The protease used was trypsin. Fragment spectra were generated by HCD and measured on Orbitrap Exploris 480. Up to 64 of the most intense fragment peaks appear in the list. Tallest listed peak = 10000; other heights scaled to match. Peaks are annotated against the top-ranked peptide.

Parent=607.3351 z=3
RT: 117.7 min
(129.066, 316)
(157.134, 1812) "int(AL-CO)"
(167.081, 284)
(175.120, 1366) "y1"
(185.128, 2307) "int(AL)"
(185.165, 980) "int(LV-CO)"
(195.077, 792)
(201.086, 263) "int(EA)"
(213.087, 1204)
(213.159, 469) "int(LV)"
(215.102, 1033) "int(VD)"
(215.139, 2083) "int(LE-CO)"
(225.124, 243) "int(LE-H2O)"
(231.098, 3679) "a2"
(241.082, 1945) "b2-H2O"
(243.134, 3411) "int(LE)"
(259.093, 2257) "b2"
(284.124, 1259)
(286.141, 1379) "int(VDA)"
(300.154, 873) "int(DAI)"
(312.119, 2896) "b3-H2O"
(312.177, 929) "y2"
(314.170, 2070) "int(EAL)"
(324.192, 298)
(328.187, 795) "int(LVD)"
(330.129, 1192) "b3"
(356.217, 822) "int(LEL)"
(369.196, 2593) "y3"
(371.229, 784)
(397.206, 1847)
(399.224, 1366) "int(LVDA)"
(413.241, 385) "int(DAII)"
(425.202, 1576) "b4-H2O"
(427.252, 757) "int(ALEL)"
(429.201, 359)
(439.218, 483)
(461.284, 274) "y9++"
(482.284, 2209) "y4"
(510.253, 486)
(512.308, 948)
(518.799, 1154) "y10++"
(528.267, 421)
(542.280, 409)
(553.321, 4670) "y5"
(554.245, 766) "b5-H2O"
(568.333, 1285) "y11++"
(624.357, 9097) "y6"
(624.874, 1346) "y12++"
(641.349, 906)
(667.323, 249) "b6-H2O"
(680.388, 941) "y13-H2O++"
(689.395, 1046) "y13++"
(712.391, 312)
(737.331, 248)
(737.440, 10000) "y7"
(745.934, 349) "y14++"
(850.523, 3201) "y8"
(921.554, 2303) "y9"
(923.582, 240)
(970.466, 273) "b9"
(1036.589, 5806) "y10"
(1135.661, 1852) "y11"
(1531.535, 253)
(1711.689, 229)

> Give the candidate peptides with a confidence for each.
EEALELVDAIIAALGHR (0.99)